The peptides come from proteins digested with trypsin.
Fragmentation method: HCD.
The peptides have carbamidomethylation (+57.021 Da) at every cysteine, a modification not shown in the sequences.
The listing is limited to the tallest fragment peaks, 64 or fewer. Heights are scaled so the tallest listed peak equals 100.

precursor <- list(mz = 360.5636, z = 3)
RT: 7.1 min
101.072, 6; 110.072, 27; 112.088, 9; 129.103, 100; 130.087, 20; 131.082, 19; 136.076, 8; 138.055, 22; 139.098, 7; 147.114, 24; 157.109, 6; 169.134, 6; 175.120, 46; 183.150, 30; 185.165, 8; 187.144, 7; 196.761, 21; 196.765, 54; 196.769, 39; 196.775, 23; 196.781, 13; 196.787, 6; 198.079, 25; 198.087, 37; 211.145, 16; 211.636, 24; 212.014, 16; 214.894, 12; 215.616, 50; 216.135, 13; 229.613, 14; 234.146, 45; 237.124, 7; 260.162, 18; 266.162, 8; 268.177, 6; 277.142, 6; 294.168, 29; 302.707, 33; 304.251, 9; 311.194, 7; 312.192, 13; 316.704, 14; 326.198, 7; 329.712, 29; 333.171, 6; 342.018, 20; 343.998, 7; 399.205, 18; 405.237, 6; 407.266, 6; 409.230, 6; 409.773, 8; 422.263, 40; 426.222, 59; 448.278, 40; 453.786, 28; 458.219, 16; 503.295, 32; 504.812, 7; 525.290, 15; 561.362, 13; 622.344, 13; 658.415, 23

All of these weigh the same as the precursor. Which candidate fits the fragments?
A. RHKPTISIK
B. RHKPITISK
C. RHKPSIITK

Option B. Totals of matched b and y ions: 8 for A, 11 for B and 8 for C.

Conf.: 99%
Assigned peaks: imm. H = 110.072, imm. R-NH3 = 112.088, y1-H2O = 129.103, y1-NH3 = 130.087, y1 = 147.114, b3++ = 211.636, y2-H2O = 216.135, y2 = 234.146, b4++ = 260.162, b2-NH3 = 277.142, b2 = 294.168, PIT internal = 312.192, b5++ = 316.704, y6++ = 329.712, b3-NH3 = 405.237, b3 = 422.263, y4 = 448.278, y5 = 561.362, y6 = 658.415